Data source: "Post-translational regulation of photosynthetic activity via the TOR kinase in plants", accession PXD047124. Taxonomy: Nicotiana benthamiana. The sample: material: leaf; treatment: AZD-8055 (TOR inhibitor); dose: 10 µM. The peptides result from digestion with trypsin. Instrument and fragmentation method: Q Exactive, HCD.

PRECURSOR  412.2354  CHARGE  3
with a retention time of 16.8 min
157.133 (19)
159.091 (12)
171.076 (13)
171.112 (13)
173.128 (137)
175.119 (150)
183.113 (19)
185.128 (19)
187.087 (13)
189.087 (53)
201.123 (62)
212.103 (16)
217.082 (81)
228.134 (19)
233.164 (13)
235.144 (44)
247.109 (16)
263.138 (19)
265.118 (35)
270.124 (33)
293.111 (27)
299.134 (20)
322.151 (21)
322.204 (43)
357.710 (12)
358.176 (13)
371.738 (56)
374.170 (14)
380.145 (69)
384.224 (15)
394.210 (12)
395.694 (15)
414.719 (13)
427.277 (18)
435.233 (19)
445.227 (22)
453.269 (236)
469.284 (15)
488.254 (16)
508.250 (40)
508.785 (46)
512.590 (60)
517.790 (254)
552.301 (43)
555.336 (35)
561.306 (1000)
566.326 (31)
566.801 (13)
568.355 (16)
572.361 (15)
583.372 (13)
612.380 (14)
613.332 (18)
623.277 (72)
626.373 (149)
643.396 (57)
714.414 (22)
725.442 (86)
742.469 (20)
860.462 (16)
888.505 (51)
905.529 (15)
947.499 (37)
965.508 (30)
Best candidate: ISEYVAQLRR
Reliability: confident
Error: +1.1 ppm | Backbone bonds with an ion: 7 of 9 | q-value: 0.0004 | Observed mass: 1233.684 Da
Fragment ions: 175.119 (y1) | 572.361 (y4) | 643.396 (y5) | 322.204 (y5 2+) | 742.469 (y6) | 371.738 (y6 2+) | 905.529 (y7) | 453.269 (y7 2+) | 517.790 (y8 2+) | 561.306 (y9 2+) | 201.123 (b2) | 427.277 (y3-NH3) | 555.336 (y4-NH3) | 626.373 (y5-NH3) | 725.442 (y6-NH3) | 888.505 (y7-NH3) | 508.785 (y8-H2O 2+) | 552.301 (y9-H2O 2+) | 183.113 (b2-H2O) | 173.128 (a2) | 171.112 (int VA) | 189.087 (int SE-CO) | 217.082 (int SE) | 235.144 (int YV-CO) | 263.138 (int YV) | 265.118 (int EY-CO) | 293.111 (int EY) | 380.145 (int SEY)